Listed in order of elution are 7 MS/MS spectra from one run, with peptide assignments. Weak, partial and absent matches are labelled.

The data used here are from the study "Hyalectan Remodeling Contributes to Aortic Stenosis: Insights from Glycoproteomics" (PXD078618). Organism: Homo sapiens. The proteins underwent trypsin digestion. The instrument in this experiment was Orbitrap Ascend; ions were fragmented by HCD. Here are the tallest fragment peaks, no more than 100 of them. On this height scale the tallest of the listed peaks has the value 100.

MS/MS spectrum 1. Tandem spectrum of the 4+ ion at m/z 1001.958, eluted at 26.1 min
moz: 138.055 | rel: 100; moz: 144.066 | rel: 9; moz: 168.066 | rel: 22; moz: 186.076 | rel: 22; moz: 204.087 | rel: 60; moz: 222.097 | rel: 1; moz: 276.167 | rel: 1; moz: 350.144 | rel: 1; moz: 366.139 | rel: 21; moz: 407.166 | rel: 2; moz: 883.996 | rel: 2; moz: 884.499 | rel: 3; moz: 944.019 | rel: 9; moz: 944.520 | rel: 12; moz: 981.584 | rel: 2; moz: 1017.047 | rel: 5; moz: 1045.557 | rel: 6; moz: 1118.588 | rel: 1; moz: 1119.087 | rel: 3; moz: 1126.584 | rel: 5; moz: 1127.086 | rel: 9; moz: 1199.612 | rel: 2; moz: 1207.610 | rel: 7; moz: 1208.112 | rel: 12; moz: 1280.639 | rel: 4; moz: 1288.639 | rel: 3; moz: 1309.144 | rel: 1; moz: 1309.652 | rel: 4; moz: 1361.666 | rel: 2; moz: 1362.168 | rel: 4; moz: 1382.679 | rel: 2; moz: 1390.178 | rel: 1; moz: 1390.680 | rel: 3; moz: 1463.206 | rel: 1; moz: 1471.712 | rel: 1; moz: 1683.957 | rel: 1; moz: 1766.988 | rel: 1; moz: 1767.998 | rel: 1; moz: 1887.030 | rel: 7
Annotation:
* 276.17 = y2 +TR
* 981.58 = b3 +(tmtpro)-K(tmtpro)ED
* 138.06 = HexNAc fragment oxonium
* 144.07 = HexNAc fragment oxonium
* 168.07 = HexNAc-2H2O oxonium
* 186.08 = HexNAc-H2O oxonium
* 204.09 = HexNAc oxonium
* 366.14 = HexHexNAc oxonium
* 944.02 = Y1²⁺
* 1017.05 = Y1+Fuc²⁺
* 1045.56 = Y2²⁺
* 1118.59 = Y2+Fuc²⁺
* 1126.58 = Y3²⁺
* 1207.61 = Y4²⁺
* 1288.64 = Y5²⁺
* 1683.96 = Y0
* 1887.03 = Y1
* 944.52 = Y1²⁺ M+1
* 1119.09 = Y2+Fuc²⁺ M+1
* 1127.09 = Y3²⁺ M+1
* 1208.11 = Y4²⁺ M+1
Possible identities: {"(tmtpro)-K(tmtpro)EDALNETR carrying about 2321 Da of N-glycan of unsettled composition": "90%"}

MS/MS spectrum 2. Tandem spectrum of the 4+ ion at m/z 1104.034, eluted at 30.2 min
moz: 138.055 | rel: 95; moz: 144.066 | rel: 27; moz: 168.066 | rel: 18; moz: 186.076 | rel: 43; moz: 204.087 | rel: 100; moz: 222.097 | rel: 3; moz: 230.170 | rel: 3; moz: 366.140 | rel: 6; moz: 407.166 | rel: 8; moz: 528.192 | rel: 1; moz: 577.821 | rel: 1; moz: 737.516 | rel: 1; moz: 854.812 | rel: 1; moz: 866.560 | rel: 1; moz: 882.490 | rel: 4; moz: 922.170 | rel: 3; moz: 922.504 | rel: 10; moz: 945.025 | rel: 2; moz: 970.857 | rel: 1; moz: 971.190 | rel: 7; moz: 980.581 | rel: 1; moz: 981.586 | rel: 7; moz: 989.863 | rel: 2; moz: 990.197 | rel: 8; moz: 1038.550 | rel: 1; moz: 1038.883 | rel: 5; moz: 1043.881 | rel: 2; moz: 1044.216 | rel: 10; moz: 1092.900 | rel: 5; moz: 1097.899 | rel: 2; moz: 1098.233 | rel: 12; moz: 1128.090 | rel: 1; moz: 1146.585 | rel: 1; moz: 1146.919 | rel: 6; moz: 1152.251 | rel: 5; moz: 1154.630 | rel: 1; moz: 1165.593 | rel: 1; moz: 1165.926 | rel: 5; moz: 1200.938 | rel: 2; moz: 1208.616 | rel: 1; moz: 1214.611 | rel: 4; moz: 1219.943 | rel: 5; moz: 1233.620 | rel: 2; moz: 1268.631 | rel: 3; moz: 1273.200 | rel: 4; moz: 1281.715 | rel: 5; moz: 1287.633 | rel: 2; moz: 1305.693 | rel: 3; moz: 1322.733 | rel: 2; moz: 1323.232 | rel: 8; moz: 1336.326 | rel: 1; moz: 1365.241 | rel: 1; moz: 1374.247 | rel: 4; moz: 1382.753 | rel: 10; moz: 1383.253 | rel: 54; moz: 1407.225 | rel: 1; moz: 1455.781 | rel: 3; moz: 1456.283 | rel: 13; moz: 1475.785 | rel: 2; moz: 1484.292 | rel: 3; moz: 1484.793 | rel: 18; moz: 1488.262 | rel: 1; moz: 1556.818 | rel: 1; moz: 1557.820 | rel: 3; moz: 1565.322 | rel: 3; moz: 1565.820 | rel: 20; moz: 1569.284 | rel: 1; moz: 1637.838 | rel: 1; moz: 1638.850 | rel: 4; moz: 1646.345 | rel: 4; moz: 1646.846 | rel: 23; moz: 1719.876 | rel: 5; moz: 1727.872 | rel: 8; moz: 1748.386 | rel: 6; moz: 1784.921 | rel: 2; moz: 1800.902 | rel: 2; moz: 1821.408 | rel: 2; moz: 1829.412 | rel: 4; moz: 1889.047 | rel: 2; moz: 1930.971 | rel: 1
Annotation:
* 1154.63 = y7
* 577.82 = y7²⁺
* 737.52 = b1 +(tmtpro)-K(tmtpro)
* 866.56 = b2 +E
* 981.59 = b3 +D
* 138.06 = HexNAc fragment oxonium
* 144.07 = HexNAc fragment oxonium
* 168.07 = HexNAc-2H2O oxonium
* 186.08 = HexNAc-H2O oxonium
* 204.09 = HexNAc oxonium
* 366.14 = HexHexNAc oxonium
* 528.19 = Hex2HexNAc oxonium
* 854.81 = Y0³⁺
* 922.50 = Y1³⁺
* 971.19 = Y1+Fuc³⁺
* 990.20 = Y2³⁺
* 1038.88 = Y2+Fuc³⁺
* 1044.22 = Y3³⁺
* 1098.23 = Y4³⁺
* 1152.25 = Y5³⁺
* 1281.72 = Y0²⁺
* 1383.25 = Y1²⁺
* 1456.28 = Y1+Fuc²⁺
* 1484.79 = Y2²⁺
* 1557.82 = Y2+Fuc²⁺
* 1565.82 = Y3²⁺
* 1646.85 = Y4²⁺
* 1727.87 = Y5²⁺
Possible identities: {"(tmtpro)-K(tmtpro)EDALN(HexNAc6Hex3Fuc1)ETRESETK(tmtpro)": "90%"}
Bonds covered: 4 of 13
Protein's organism: Homo sapiens

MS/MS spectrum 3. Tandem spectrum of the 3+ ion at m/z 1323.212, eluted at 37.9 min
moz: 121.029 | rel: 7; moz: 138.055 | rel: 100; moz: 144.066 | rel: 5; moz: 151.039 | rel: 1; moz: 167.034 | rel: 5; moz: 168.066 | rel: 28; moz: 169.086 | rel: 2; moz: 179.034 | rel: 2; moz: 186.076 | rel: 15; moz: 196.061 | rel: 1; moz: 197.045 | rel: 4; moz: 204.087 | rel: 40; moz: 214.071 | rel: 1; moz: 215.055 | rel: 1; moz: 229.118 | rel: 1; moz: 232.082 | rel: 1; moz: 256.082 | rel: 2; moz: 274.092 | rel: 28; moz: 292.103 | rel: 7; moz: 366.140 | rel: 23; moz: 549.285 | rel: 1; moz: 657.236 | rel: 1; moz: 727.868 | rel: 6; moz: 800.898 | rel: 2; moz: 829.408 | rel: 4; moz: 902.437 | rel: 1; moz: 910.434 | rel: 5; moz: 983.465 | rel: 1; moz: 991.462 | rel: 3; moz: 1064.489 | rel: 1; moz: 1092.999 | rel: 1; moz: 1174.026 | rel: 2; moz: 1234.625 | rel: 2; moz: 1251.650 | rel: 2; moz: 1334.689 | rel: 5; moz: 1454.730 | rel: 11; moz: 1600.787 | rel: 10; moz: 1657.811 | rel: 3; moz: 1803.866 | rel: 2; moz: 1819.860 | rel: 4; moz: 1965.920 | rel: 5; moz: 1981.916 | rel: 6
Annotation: no assignments
Possible identities: not identified

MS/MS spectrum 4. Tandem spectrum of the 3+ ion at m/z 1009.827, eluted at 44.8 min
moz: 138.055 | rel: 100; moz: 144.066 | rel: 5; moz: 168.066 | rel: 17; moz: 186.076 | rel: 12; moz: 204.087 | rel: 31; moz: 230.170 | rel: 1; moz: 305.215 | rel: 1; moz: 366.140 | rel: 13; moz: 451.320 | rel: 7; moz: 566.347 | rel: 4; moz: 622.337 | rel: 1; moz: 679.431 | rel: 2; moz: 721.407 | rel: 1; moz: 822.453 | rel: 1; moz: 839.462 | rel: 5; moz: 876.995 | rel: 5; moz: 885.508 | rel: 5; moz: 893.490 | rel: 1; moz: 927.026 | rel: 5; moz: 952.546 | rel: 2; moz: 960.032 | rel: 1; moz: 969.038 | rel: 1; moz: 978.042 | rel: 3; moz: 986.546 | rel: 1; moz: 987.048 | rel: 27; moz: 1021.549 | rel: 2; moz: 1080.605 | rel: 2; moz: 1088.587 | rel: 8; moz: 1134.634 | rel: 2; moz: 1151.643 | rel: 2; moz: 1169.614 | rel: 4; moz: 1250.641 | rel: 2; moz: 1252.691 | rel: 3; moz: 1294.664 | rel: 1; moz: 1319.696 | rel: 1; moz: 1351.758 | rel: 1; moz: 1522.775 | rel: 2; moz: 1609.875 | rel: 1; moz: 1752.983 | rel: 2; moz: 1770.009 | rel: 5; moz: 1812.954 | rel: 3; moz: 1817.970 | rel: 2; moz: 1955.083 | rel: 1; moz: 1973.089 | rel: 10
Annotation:
* 451.32 = y1 +K(tmtpro)
* 566.35 = y2 +D
* 679.43 = y3 +I
* 839.46 = y4 +C(cam)
* 952.55 = y5 +I
* 1080.61 = y6 +Q
* 1151.64 = y7 +A
* 1252.69 = y8 +T
* 1351.76 = y9 +V
* 1319.70 = b9
* 138.06 = HexNAc fragment oxonium
* 144.07 = HexNAc fragment oxonium
* 168.07 = HexNAc-2H2O oxonium
* 186.08 = HexNAc-H2O oxonium
* 204.09 = HexNAc oxonium
* 366.14 = HexHexNAc oxonium
* 885.51 = Y0²⁺
* 987.05 = Y1²⁺
* 1088.59 = Y2²⁺
* 1169.61 = Y3²⁺
* 1250.64 = Y4²⁺
* 1770.01 = Y0
* 1973.09 = Y1
* 305.22 = whole tag
Possible identities: {"(tmtpro)-N(HexNAc3Hex4)VTAQIC(cam)IDK(tmtpro)": "90%"}
Bonds covered: 9 of 9
Protein's organism: Homo sapiens

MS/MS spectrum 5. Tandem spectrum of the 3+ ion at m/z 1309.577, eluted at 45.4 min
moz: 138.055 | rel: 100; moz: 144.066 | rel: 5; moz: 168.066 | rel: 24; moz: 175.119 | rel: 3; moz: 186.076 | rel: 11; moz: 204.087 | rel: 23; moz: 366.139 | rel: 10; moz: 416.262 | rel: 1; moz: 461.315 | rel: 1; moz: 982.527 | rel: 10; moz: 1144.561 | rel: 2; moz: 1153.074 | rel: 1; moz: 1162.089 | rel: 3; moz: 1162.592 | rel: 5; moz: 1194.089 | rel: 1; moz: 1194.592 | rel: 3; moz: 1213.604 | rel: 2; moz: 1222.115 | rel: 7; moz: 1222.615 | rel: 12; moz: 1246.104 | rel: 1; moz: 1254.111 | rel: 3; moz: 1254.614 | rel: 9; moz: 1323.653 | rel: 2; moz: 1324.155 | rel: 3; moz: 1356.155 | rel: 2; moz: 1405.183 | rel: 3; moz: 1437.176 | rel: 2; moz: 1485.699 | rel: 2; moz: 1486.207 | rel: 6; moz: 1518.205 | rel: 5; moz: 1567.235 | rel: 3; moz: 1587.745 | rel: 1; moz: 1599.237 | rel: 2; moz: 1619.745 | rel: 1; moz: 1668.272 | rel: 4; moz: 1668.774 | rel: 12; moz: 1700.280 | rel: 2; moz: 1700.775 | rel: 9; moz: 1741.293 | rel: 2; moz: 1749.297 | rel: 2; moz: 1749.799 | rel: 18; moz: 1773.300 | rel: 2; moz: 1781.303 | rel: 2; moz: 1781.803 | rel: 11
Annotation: no assignments
Possible identities: no peptide assigned

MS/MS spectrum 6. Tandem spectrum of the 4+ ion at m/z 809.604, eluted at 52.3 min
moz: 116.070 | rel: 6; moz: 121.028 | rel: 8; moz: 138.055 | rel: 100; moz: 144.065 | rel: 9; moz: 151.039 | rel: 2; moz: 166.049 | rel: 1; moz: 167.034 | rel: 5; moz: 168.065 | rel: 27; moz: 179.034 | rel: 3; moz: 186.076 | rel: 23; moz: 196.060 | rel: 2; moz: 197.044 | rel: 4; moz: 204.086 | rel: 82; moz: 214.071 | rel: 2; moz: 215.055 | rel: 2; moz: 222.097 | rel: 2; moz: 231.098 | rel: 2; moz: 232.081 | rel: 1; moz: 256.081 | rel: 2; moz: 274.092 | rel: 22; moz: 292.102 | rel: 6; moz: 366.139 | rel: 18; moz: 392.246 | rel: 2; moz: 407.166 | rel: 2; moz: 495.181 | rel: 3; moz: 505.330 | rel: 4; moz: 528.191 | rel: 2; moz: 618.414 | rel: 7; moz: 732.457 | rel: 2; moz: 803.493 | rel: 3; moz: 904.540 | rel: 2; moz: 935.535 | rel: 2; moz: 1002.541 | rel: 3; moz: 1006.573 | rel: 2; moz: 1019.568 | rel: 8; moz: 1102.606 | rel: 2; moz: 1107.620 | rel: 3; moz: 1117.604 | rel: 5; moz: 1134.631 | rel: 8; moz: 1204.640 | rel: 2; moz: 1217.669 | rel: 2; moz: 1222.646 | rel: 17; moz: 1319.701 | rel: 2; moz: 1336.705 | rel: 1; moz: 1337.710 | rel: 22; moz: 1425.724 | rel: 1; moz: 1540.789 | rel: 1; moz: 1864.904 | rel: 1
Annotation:
* 116.07 = y1 +P
* 231.10 = y2 +D
* 392.25 = b1 +(tmtpro)-S
* 505.33 = b2 +I
* 618.41 = b3 +I
* 732.46 = b4 +N
* 803.49 = b5 +A
* 904.54 = b6 +T
* 1019.57 = b7 +D
* 1002.54 = b7-NH3
* 138.06 = HexNAc fragment oxonium
* 144.07 = HexNAc fragment oxonium
* 168.07 = HexNAc-2H2O oxonium
* 186.08 = HexNAc-H2O oxonium
* 204.09 = HexNAc oxonium
* 274.09 = NeuAc-H2O oxonium
* 292.10 = NeuAc oxonium
* 366.14 = HexHexNAc oxonium
* 528.19 = Hex2HexNAc oxonium
* 1134.63 = Y0
* 1337.71 = Y1
* 1540.79 = Y2
* 1864.90 = Y4
Possible identities: {"(tmtpro)-SIINATDP, glycosylated (about 2101 Da of glycan, composition uncertain)": "90%"}

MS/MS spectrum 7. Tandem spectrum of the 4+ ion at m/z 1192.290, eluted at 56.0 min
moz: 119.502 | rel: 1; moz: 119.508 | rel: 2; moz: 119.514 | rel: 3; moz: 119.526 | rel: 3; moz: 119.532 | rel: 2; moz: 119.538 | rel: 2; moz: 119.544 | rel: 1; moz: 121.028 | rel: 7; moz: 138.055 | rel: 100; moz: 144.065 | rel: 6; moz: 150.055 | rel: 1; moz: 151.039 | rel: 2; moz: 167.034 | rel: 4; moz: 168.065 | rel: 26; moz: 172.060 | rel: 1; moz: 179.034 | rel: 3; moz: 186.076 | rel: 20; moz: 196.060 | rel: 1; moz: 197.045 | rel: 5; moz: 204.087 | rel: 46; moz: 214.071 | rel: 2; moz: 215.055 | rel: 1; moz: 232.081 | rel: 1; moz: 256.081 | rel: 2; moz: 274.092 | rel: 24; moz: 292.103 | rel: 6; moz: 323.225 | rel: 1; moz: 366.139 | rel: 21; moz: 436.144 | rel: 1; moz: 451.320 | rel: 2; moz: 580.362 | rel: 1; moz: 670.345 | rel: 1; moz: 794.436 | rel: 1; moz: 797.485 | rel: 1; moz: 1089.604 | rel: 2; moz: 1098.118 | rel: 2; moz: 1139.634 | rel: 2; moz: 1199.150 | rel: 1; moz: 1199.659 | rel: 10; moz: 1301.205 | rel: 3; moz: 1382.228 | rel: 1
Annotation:
* 451.32 = y1 +K(tmtpro)
* 580.36 = y2 +E
* 797.49 = b4
* 138.06 = HexNAc fragment oxonium
* 144.07 = HexNAc fragment oxonium
* 168.07 = HexNAc-2H2O oxonium
* 186.08 = HexNAc-H2O oxonium
* 204.09 = HexNAc oxonium
* 274.09 = NeuAc-H2O oxonium
* 292.10 = NeuAc oxonium
* 366.14 = HexHexNAc oxonium
* 1098.12 = Y0²⁺
* 1199.66 = Y1²⁺
* 1301.21 = Y2²⁺
* 1382.23 = Y3²⁺
Possible identities: {"(tmtpro)-LEHLYLNN(HexNAc5Hex6NeuAc2)NSIEK(tmtpro) selected as M+1": "90%"}
Bonds covered: 3 of 12
Protein's organism: Homo sapiens